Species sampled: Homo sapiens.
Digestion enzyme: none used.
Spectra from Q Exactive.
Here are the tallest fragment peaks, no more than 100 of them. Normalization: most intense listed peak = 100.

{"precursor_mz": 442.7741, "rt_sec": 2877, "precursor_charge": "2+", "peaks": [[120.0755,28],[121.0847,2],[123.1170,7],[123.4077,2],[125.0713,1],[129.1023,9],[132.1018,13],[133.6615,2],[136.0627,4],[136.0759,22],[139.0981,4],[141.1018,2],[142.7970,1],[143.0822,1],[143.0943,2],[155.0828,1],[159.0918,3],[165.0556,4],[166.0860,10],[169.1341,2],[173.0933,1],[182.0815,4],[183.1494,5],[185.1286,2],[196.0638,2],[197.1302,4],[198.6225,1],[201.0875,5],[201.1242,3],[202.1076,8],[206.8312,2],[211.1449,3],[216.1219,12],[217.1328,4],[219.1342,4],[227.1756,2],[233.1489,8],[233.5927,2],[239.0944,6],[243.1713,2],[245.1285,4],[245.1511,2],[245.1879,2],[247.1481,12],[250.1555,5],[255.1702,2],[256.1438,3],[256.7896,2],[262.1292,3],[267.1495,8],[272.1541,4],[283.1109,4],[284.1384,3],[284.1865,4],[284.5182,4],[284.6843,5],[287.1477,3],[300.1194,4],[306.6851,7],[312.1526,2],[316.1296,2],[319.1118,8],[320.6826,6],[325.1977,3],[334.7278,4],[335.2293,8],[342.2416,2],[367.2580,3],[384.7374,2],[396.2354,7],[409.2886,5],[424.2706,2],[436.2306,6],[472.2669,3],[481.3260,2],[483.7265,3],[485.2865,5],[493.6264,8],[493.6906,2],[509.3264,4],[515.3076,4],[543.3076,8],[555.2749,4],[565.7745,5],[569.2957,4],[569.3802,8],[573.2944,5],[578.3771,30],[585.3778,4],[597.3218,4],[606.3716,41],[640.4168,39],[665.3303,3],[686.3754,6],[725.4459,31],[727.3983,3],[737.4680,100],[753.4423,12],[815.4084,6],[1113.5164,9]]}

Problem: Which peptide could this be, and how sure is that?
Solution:
1. FPARAPLL [99%]

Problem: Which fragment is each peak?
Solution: y1 = 132.1018 | a2 = 217.1328 | y2-H2O = 227.1756 | b2 = 245.1285 | y2 = 245.1879 | b5++ = 272.1541 | b6++ = 320.6826 | PAR internal = 325.1977 | y3 = 342.2416 | PARA internal = 396.2354 | b4 = 472.2669 | a5 = 515.3076 | b5 = 543.3076 | y5 = 569.3802 | PARAPL internal = 606.3716 | y6 = 640.4168 | a7 = 725.4459 | y7 = 737.4680 | b7 = 753.4423

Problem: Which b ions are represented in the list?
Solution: b2, b4, b5, b6 and b7.

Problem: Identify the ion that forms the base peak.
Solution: m/z 737.4680 = y7; the last 7 residues (PARAPLL), charge 1+.